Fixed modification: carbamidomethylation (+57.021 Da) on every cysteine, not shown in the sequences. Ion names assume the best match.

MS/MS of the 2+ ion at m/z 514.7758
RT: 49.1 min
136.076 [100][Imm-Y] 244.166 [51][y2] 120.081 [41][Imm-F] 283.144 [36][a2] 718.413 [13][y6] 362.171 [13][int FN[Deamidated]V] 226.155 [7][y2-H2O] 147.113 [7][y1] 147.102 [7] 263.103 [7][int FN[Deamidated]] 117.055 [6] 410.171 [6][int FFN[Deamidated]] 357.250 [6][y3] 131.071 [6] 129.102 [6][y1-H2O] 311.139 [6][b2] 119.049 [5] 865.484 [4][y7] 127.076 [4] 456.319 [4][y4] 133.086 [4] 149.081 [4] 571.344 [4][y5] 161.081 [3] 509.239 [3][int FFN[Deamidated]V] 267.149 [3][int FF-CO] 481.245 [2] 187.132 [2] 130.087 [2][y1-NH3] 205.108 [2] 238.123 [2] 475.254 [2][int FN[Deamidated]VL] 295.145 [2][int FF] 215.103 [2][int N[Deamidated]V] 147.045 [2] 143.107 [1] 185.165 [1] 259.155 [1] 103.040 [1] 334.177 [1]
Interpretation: YFFN[Deamidated]VLPK, secure
Modifications: deamidation on N4
Calculated monoisotopic mass: 1027.5379 Da
Precursor mass error: -0.8 ppm
Backbone bonds with an ion: 7 of 7
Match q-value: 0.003
Precursor neutral mass: 1027.537 Da

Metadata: The sample was digested using trypsin. Instrument and fragmentation method: Q Exactive HF, HCD.